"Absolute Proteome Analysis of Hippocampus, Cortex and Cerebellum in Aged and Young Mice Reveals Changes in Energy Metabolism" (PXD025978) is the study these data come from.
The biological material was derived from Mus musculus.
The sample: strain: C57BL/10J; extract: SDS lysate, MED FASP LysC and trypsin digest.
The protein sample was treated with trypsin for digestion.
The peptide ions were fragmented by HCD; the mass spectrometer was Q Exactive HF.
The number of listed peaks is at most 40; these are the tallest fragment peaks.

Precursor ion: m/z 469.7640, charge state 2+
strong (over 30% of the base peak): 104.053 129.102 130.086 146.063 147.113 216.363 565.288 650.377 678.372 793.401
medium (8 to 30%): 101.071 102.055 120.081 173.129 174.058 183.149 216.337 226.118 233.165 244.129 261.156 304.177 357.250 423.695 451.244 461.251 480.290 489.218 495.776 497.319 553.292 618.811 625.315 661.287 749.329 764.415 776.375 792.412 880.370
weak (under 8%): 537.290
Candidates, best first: {"RFFNLNK": "probable"}
Elemental formula: C44H67N13O10; Cleavages seen: 5 of 6; Protein match: Cytoplasmic aconitate hydratase (Aco1, P28271); Residues: 20-26; Taxon: Mus musculus; Observed mass: 937.513 Da; Residues the ladder does not order: R1-F2
Marked peaks:
m/z 147.11: y1
m/z 261.16: y2
m/z 304.18: b2
m/z 451.24: b3
m/z 565.29: b4
m/z 678.37: b5
m/z 792.41: b6
m/z 129.10: y1-H2O
m/z 130.09: y1-NH3
m/z 244.13: y2-NH3
m/z 537.29: a4
m/z 650.38: a5
m/z 764.42: a6
m/z 461.25: precursor-NH3^2+
m/z 120.08: immonium F